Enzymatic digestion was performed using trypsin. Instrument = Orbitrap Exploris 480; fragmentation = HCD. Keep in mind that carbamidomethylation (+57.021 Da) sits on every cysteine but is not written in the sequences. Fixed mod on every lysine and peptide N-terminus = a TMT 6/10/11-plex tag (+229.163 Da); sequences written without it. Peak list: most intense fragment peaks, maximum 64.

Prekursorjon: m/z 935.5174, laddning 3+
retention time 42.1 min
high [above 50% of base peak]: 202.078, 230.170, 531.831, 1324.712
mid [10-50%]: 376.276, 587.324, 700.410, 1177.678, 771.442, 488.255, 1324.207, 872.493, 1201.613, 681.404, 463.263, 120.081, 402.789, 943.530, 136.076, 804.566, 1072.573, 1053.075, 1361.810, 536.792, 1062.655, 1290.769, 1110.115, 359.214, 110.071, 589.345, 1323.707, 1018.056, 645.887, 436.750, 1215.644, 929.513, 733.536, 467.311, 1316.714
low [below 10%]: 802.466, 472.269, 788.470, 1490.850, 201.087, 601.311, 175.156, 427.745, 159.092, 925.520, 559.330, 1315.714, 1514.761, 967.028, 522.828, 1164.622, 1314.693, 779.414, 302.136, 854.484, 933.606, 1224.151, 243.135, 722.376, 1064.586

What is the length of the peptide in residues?
It has 19 residues.

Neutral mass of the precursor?
Mass (neutral) 2803.530 Da, computed as (m/z − 1.00728) × 3.

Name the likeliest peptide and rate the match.
EEVLATAEELDVIDN[Deamidated]EAKK
Posterior probability: 0.95
Alternative assignments: -

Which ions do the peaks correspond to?
376.276: y1 | 733.536: y2 | 804.566: y3 | 402.789: y3(2+) | 933.606: y4 | 467.311: y4(2+) | 1490.850: y9 | 802.466: y10(2+) | 967.028: y13(2+) | 1053.075: y15(2+) | 359.214: b1 | 488.255: b2 | 587.324: b3 | 700.410: b4 | 771.442: b5 | 872.493: b6 | 943.530: b7 | 1072.573: b8 | 1201.613: b9 | 1314.693: b10 | 854.484: b6-H2O | 925.520: b7-H2O | 559.330: a3 | 929.513: prec-H2O(3+) | 302.136: int. TAE | 230.170: intact tag

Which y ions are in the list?
y1, y2, y3, y4, y9, y10, y13 and y15.

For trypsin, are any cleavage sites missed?
Cleavage was missed after K18, for a total of 1.

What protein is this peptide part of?
Thiamine pyrophosphate-dependent enzyme (QX233_14215, A0AAJ1R7C4, Chryseobacterium gambrini), residues 336 to 354.

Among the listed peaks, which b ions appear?
b1, b2, b3, b4, b5, b6, b7, b8, b9 and b10.